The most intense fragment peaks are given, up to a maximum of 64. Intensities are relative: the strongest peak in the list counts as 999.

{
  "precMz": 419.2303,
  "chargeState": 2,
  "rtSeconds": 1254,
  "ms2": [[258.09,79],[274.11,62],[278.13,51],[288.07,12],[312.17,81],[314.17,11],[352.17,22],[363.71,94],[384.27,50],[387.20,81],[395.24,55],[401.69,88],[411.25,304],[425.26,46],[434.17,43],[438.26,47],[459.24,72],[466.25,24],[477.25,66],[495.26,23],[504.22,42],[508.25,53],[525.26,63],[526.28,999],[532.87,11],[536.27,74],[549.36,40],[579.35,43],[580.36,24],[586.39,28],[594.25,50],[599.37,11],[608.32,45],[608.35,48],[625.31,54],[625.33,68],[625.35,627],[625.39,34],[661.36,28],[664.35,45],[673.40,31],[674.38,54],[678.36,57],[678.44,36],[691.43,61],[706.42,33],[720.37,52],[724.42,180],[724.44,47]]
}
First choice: [Acetyl]-AVVDVHR
Est. probability: 80%
Other candidates: other (20%)
Precursor neutral mass: 836.446 Da
Fragment ions:
mz,ion
312.17,y2
314.17,int(VVD)
508.25,y4-H2O
526.28,b5
608.32,y5-NH3
625.33,y5
724.42,y6

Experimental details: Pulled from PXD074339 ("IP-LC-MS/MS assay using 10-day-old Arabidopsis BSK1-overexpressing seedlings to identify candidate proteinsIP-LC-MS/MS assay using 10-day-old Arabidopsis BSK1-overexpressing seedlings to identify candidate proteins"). Origin (species): Arabidopsis thaliana. Conditions of this sample: material: seedlings; time: 10 days; extract: anti-GFP immunoprecipitation. Digestion enzyme: trypsin. Tandem mass spectra were obtained on timsTOF Pro by means of CID fragmentation.